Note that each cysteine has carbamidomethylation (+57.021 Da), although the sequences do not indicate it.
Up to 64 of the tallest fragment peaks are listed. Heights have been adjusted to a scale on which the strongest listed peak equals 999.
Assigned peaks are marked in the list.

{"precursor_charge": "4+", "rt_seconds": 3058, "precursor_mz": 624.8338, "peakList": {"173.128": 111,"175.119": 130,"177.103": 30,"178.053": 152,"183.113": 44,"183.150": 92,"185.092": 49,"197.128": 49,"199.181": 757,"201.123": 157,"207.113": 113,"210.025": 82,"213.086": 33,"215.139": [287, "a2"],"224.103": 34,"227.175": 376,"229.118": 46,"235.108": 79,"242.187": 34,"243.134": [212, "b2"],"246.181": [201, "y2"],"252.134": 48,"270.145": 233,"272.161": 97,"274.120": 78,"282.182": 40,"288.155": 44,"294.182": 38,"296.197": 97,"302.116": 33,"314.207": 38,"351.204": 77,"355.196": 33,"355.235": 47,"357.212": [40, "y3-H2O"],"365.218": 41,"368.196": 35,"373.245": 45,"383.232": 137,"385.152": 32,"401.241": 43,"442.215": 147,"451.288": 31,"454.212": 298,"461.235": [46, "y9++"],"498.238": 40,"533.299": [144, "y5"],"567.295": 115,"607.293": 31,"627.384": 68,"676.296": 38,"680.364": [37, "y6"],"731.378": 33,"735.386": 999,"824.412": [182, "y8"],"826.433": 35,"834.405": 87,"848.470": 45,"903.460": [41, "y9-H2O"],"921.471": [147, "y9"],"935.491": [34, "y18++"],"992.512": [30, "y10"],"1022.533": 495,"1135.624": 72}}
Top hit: IETGILKPGM[Oxidation]TISFAPSGFSAEVK
Chance of being right: 0.90
Mods: oxidation on M10 | Chemical formula: C113H182N26O35S | Precursor error: +3.2 ppm | Bonds covered: 8 of 23 | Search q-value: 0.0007

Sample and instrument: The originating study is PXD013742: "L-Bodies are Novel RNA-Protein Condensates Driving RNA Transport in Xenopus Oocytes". Origin (species): Xenopus laevis. Sample conditions: material: oocyte lysate, cross-linked, size-exclusion void-volume fractions; time: stage II oocyte. Protease: trypsin. The measurements were made on Q Exactive.